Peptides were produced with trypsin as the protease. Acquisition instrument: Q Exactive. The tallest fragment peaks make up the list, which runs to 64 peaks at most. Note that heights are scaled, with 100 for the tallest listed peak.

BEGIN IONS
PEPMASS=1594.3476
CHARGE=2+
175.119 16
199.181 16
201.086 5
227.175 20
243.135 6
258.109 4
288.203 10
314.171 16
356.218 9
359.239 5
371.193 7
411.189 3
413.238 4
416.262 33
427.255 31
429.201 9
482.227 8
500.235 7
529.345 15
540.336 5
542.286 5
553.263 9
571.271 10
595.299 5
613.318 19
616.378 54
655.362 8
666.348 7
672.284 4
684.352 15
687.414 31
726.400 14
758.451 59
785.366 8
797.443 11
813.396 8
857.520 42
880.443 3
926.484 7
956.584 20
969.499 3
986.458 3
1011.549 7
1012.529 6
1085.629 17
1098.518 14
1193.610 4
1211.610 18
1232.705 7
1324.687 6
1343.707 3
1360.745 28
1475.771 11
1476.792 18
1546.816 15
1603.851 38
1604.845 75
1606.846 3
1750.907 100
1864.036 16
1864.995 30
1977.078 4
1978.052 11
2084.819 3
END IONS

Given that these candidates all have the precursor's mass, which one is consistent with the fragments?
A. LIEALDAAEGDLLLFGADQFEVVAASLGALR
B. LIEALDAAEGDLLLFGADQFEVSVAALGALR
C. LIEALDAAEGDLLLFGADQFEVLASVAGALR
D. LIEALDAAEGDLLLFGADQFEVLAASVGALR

Candidate A, LIEALDAAEGDLLLFGADQFEVVAASLGALR. Counting the matched b and y ions gives 29 for A, 26 for B, 25 for C and 25 for D.

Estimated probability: 99%
Fragment ions:
mz,ion
175.119,y(1)
199.181,a(2)
201.086,int EA
227.175,b(2)
243.135,int IE
258.109,int DAA
288.203,y(2)
314.171,int IEA
356.218,b(3)
359.239,y(3)
371.193,int ALDA
416.262,y(4)
427.255,b(4)
529.345,y(5)
540.336,b(5)
616.378,y(6)
655.362,b(6)
687.414,y(7)
726.400,b(7)
758.451,y(8)
797.443,b(8)
857.520,y(9)
926.484,b(9)
956.584,y(10)
1085.629,y(11)
1098.518,b(11)
1193.610,b(12)-H2O
1211.610,b(12)
1232.705,y(12)
1324.687,b(13)
1343.707,y(13)-NH3
1360.745,y(13)
1475.771,y(14)
1546.816,y(15)
1603.851,y(16)
1750.907,y(17)
1977.078,y(19)